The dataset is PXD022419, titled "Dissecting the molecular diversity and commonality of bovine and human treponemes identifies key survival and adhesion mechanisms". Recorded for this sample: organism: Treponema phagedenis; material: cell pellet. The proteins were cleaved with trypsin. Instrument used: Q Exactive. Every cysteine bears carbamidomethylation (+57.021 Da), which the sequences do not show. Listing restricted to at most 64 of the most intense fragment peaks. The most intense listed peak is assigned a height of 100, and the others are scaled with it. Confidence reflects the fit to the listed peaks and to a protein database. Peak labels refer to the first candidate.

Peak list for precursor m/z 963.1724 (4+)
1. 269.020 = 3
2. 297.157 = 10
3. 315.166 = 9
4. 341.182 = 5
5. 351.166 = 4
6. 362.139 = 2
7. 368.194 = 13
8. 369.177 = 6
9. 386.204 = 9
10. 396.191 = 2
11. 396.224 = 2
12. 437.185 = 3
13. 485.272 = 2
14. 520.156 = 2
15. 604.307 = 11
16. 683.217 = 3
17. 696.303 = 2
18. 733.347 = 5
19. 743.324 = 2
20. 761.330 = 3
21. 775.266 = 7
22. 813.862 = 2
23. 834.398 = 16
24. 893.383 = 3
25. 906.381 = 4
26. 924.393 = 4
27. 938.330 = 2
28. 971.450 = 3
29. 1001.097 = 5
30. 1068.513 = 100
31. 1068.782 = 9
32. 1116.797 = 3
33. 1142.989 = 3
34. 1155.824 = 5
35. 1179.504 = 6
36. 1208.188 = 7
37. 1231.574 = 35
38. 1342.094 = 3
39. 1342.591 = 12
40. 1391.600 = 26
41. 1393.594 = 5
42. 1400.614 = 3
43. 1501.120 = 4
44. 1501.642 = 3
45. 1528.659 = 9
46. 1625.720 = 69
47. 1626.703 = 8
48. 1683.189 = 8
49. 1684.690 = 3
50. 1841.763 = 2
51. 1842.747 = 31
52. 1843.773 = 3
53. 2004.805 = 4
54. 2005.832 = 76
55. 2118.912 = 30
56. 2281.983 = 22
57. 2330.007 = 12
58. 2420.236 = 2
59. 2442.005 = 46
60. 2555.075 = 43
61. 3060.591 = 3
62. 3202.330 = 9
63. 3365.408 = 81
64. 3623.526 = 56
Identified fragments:
- 604.307: y5
- 733.347: y6 +E
- 834.398: y7 +T
- 971.450: y8 +H
- 1068.513: y9 +P
- 1231.574: y10 +Y
- 1391.600: y11 +C
- 696.303: y11^2
- 1528.659: y12 +H
- 1625.720: y13 +P
- 893.383: y14^2 +C
- 1842.747: y15 +G
- 2005.832: y16 +Y
- 2118.912: y17 +I
- 2281.983: y18 +Y
- 761.330: y18^3
- 2442.005: y19 +C
- 2555.075: y20 +L
- 1342.094: y21^2 +K
- 3202.330: y26
- 3365.408: y27 +Y
- 1683.189: y27^2
- 1208.188: y30^3 +SAV
- 315.166: b3 +VQS
- 386.204: b4 +A
- 485.272: b5 +V
- 297.157: b3-18
- 368.194: b4-18
- 369.177: b4-17
- 437.185: LCY internal
Top candidate: VQSAVYSDSDDKLCYIYGCPHCYPHTESNVER (very strong)
PTMs: only the fixed ones | Chemical formula: C164H241N45O57S3 | Calculated monoisotopic mass: 3848.6505 Da | Error: +2.6 ppm | Intensity explained: 78% | Bonds covered: 22 of 31 | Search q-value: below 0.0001 | Order not shown by the fragments: V1-Q2, S7-D11, S28-R32